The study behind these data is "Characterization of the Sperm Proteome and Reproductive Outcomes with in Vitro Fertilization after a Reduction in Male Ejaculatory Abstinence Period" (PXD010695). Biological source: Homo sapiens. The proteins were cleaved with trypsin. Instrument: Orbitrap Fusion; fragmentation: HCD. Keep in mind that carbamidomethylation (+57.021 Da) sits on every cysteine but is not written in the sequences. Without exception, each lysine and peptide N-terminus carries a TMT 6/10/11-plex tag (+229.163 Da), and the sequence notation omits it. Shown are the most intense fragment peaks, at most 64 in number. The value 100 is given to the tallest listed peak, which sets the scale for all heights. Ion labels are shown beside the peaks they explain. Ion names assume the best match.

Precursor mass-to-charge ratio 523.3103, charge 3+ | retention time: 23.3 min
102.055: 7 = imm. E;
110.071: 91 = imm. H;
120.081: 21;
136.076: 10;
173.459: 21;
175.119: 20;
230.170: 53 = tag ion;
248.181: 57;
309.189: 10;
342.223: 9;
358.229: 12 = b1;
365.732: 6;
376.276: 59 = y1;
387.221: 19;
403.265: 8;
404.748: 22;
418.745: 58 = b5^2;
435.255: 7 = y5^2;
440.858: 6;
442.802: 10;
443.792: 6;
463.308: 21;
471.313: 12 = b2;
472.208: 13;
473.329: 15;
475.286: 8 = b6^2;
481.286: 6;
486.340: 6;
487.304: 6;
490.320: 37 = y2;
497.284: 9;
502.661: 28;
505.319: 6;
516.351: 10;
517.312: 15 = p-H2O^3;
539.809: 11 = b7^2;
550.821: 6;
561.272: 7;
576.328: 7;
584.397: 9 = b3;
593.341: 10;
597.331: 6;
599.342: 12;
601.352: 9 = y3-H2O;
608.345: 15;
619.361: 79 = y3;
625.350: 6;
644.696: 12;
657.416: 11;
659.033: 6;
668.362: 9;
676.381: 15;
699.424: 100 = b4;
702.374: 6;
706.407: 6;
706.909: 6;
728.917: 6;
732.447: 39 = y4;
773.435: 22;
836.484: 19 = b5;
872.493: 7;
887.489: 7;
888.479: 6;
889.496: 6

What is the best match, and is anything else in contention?
QLLDHLENK - 0.99